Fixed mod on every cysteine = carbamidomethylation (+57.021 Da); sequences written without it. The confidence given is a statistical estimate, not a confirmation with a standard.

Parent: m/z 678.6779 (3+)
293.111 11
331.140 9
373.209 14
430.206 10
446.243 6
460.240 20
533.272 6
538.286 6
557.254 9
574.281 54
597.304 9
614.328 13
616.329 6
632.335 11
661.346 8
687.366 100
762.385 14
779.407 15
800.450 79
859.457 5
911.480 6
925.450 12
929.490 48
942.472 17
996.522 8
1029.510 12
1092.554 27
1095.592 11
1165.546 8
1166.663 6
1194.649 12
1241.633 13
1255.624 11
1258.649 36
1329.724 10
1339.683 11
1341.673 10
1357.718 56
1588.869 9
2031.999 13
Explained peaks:
  373.209 y3 +PEK
  460.240 y4 +S
  574.281 y5 +N
  687.366 y6 +L
  800.450 y7 +I
  929.490 y8 +E
  1092.554 y9 +Y
  1255.624 y10 +Y
  925.450 y15^2
  446.243 b4
  533.272 b5 +S
  632.335 b6 +V
  779.407 b7 +F
  942.472 b8 +Y
  557.254 y5-NH3
  911.480 y8-H2O
  614.328 b6-H2O
  762.385 b7-NH3
  293.111 internal YE
Suggested sequence: ALNFSVFYYEILNSPEK, 0.99
Modified residues: none; Monoisotopic mass: 2033.0146 Da; Share of listed intensity explained: 64%; Specificity: one end was not made by the enzyme; Stretches of unproven order: A1-L2, N3-F4, P15-K17

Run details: organism=Mus musculus. The sample: treatment: proximity-dependent biotinylation of Lima1 interactors; extract: anti-biotin antibody enrichment of biotinylated peptides. The peptides come from proteins digested with trypsin. The instrument was timsTOF Pro. Fragment peaks have been charge-reduced to 1+ wherever their charge could be determined.